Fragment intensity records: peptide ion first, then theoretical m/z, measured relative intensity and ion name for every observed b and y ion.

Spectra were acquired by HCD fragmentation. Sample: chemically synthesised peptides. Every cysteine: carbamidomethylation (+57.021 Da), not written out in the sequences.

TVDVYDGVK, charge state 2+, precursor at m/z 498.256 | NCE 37
894.457|5.68 (y8)
795.388|100.00 (y7)
680.361|25.98 (y6)
581.293|44.43 (y5)
418.230|34.55 (y4)
316.150|17.15 (b3)
303.203|84.91 (y3)
246.181|12.54 (y2)
201.123|40.77 (b2)
147.113|35.38 (y1)

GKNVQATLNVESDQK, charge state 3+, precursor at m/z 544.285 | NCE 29
1104.553|2.44 (y10)
1033.516|4.32 (y9)
1025.574|2.53 (b10)
932.468|12.56 (y8)
926.505|25.05 (b9)
819.384|74.22 (y7)
812.462|15.58 (b8)
705.341|49.34 (y6)
699.378|29.81 (b7)
606.273|100.00 (y5)
598.331|16.97 (b6)
552.780|1.15 (y10^2)
527.294|16.43 (b5)
517.262|1.43 (y9^2)
513.291|9.17 (b10^2)
477.230|53.66 (y4)
466.738|2.27 (y8^2)
463.756|5.10 (b9^2)
410.196|3.42 (y7^2)
406.735|2.82 (b8^2)
399.235|9.89 (b4)
390.198|7.71 (y3)
353.174|6.07 (y6^2)
350.193|9.23 (b7^2)
303.640|0.73 (y5^2)
300.167|3.60 (b3)
299.669|2.24 (b6^2)
275.171|25.51 (y2)
264.150|3.15 (b5^2)
186.124|27.73 (b2)
147.113|7.03 (y1)

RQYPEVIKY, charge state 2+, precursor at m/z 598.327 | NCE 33
1014.573|4.58 (b8)
886.478|88.18 (b7)
773.394|100.00 (b6)
748.424|1.15 (y6)
674.326|87.65 (b5)
545.283|0.89 (b4)
522.329|0.78 (y4)
507.790|0.95 (b8^2)
448.230|12.06 (b3)
423.260|4.52 (y3)
387.201|1.28 (b6^2)
337.666|4.46 (b5^2)
310.176|43.43 (y2)
285.167|2.61 (b2)
273.145|2.52 (b4^2)
182.081|3.40 (y1)

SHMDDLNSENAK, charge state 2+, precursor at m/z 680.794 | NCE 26
1214.474|4.26 (b11)
1143.437|2.91 (b10)
1136.489|85.60 (y10)
1029.394|5.42 (b9)
1005.448|39.43 (y9)
900.352|2.22 (b8)
890.421|10.22 (y8)
813.320|4.03 (b7)
775.394|11.35 (y7)
699.277|5.23 (b6)
662.310|8.25 (y6)
637.278|27.88 (y11^2)
607.741|2.21 (b11^2)
586.193|9.92 (b5)
548.267|6.55 (y5)
471.166|7.57 (b4)
356.139|27.71 (b3)
332.193|8.48 (y3)
225.098|100.00 (b2)
218.150|5.80 (y2)
147.113|5.34 (y1)

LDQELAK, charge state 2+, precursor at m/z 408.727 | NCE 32
703.362|100.00 (y6)
588.335|33.89 (y5)
486.219|14.17 (b4)
460.277|15.11 (y4)
357.177|3.14 (b3)
331.234|26.37 (y3)
229.118|15.67 (b2)
218.150|28.81 (y2)
147.113|23.21 (y1)

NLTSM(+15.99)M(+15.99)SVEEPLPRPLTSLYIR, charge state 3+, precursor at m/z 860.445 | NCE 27
1176.601|65.67 (y20^2)
1126.077|74.37 (y19^2)
1082.561|43.29 (y18^2)
1009.043|75.68 (y17^2)
935.525|88.23 (y16^2)
892.009|43.19 (y15^2)
842.475|100.00 (y14^2)
777.954|38.11 (y13^2)
713.432|85.30 (y12^2)
710.285|10.19 (b6)
608.364|14.82 (y10^2)
329.182|22.55 (b3)
228.134|42.94 (b2)
175.119|12.02 (y1)

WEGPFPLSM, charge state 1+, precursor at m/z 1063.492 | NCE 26
914.441|16.21 (b8)
877.412|5.80 (y8)
827.409|37.82 (b7)
748.370|81.45 (y7)
714.325|5.33 (b6)
691.348|21.72 (y6)
617.272|35.77 (b5)
594.296|6.76 (y5)
470.203|2.51 (b4)
447.227|100.00 (y4)
373.151|4.20 (b3)
350.174|0.86 (y3)
316.129|2.29 (b2)
237.090|2.75 (y2)

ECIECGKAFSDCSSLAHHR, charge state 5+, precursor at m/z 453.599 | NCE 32
948.391|6.78 (b8)
877.354|6.67 (b7)
807.422|8.09 (y7)
720.390|15.89 (y6)
694.312|3.99 (y12^2)
633.358|24.44 (y5)
541.743|7.97 (y9^2)
520.274|93.90 (y4)
484.230|41.24 (y8^2)
474.699|6.62 (b8^2)
449.237|60.06 (y3)
404.215|100.00 (y7^2)
403.165|16.64 (b3)
360.699|73.54 (y6^2)
323.156|7.68 (y8^3)
317.183|29.17 (y5^2)
312.178|49.19 (y2)
290.081|38.31 (b2)
260.641|27.91 (y4^2)
225.122|22.58 (y3^2)
175.119|47.71 (y1)

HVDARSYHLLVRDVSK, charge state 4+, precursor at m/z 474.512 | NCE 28
816.494|3.63 (y7)
703.410|3.81 (y6)
604.341|3.14 (y5)
596.815|3.20 (b10^2)
586.660|16.00 (y15^3)
583.645|27.73 (b15^3)
554.634|6.33 (b14^3)
553.637|8.93 (y14^3)
540.273|5.09 (b9^2)
521.611|19.27 (b13^3)
515.295|100.00 (y13^3)
483.731|14.06 (b8^2)
483.269|1.72 (b12^3)
465.293|6.11 (y8^2)
448.240|1.99 (y4)
415.201|2.31 (b7^2)
398.212|1.56 (b10^3)
360.518|1.93 (b9^3)
352.162|33.98 (b3)
333.213|6.07 (y3)
322.823|1.60 (b8^3)
237.135|7.97 (b2)
235.141|0.99 (y6^3)
234.145|3.62 (y2)
212.103|1.25 (b4^2)
147.113|20.80 (y1)